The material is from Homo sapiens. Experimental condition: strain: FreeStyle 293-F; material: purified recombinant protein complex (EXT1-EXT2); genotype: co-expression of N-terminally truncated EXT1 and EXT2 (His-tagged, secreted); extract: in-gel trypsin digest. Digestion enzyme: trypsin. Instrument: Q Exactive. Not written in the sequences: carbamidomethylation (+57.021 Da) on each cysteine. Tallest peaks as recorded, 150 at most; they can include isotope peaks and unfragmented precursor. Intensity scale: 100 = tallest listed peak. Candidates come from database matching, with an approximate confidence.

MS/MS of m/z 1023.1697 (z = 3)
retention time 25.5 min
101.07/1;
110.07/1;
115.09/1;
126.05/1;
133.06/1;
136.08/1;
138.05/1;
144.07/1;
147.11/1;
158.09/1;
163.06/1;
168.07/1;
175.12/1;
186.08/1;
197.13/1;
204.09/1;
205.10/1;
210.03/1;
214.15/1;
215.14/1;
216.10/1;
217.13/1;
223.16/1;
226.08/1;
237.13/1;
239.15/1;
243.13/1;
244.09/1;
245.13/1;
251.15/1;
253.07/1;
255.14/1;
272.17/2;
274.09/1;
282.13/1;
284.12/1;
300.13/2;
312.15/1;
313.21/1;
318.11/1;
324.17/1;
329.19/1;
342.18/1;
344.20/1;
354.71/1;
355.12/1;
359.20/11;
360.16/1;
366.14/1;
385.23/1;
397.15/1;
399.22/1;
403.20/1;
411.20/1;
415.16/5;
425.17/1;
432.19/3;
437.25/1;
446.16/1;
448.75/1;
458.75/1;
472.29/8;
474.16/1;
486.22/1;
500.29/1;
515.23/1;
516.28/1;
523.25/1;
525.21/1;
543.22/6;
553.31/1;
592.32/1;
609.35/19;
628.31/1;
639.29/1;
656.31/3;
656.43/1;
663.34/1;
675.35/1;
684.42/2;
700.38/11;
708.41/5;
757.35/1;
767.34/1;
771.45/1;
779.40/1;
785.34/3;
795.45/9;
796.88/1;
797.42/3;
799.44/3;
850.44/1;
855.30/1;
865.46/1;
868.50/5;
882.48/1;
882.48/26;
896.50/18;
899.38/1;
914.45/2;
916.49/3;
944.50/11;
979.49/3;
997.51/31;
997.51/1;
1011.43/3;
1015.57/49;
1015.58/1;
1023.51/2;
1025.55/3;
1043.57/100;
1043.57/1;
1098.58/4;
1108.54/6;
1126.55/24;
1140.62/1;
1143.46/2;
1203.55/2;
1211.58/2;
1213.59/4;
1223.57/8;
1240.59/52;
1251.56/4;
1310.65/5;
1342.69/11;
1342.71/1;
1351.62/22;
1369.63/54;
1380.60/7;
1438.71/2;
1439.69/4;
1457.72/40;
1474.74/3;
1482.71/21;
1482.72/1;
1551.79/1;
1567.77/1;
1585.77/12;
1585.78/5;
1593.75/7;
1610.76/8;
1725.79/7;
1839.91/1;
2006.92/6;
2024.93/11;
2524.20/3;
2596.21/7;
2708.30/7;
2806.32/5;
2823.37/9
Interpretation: FPDALRPFVPW(ox)DQLENEDSSVHISPR (confidence 55%); else FPDALRPFVP(ox)WDQLENEDSSVHISPR (confidence 15%)
Too few site-determining ions to place the modification firmly.
Observed mass: 3066.487 Da
Peaks accounted for (best match): 175.12 y1; 272.17 y2; 359.20 y3; 472.29 y4; 609.35 y5; 708.41 y6; 354.71 y6^2; 795.45 y7; 882.48 y8; 997.51 y9; 1126.55 y10; 1240.59 y11; 1369.63 y12; 1482.72 y13; 1725.79 y15; 2024.93 y17; 2524.20 y21; 2823.37 y24; 245.13 b2; 360.16 b3; 700.38 b6; 399.22 b7^2; 944.50 b8; 1043.57 b9; 1140.62 b10; 1342.69 b11; 1457.72 b12; 1585.78 b13; 914.45 b15^2; 2596.21 b22; 158.09 y1-17; 255.14 y2-17; 342.18 y3-17; 592.32 y5-17; 865.46 y8-17; 979.49 y9-18; 1108.54 y10-18; 1223.57 y11-17; 1351.62 y12-18; 1593.75 y14-17; 796.88 y14-18^2; 2006.92 y17-18; 1310.65 y22-17^2; 2806.32 y24-17; 1567.77 b13-18; 217.13 a2; 1015.57 a9; 197.13 internal-VP; 215.14 internal-LE-28; 216.10 internal-DQ-28; 223.16 internal-HI-28; 237.13 internal-VH; 243.13 internal-LE; 244.09 internal-DQ; 251.15 internal-HI; 284.12 internal-PDA; 300.13 internal-PW(ox); 318.11 internal-W(ox)D; 324.17 internal-SVH; 344.20 internal-PFV; 411.20 internal-SSVH; 415.16 internal-PW(ox)D; 437.25 internal-SVHI; 446.16 internal-W(ox)DQ; 486.22 internal-DQLE; 500.29 internal-RPFV; 543.22 internal-PW(ox)DQ; 553.31 internal-PDALR; 101.07 imm Q; 110.07 imm H